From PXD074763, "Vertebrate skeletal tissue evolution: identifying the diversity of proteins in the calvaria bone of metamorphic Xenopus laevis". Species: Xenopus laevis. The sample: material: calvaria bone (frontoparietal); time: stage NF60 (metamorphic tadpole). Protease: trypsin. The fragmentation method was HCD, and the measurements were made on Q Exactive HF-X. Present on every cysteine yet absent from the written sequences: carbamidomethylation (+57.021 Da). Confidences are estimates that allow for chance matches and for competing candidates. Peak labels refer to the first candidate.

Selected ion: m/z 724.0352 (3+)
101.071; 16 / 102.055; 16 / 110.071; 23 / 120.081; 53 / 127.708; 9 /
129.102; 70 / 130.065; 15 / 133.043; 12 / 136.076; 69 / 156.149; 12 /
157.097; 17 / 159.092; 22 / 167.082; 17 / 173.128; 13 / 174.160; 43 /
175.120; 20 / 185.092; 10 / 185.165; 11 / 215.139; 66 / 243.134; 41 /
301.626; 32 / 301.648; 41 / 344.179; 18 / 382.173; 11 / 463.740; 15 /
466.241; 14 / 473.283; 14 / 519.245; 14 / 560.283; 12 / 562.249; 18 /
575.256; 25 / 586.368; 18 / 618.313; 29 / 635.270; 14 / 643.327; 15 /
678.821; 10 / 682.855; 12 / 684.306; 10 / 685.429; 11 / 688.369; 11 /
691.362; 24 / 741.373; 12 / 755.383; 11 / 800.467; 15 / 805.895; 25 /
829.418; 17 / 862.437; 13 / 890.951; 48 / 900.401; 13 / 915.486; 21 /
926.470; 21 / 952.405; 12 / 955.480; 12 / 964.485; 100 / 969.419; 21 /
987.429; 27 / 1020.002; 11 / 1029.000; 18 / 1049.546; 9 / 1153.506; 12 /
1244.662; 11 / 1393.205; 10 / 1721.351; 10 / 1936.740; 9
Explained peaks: y1 +R 175.120; y4 +NAL 473.283; y5 +L 586.368; y6 +V 685.429; y7 +D 800.467; y8 +D 915.486; y11 +SNK 1244.662; y12^2 +H 691.362; y14^2 +ND 805.895; y15^2 +L 862.437; y16^2 +G 890.951; y17^2 +F 964.485; y17^3 643.327; y18^2 +E 1029.000; b2 +LE 243.134; y12-17^2 682.855; y17-18^2 955.480; y18-18^2 1020.002; a2 215.139; immonium E 102.055; immonium H 110.071; immonium F 120.081
Best hit: LEFGLNDHSNKDDVLNALR
Match confidence: very high
Modified residues: none
Formula: C93H148N28O32
Calculated mass: 2169.0814 Da
Intensity explained: 43%
Bond coverage: 13 of 18
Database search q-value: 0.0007
Protein's organism: Xenopus laevis
Order not shown by the fragments: N6-D7, S9-K11, N16-L18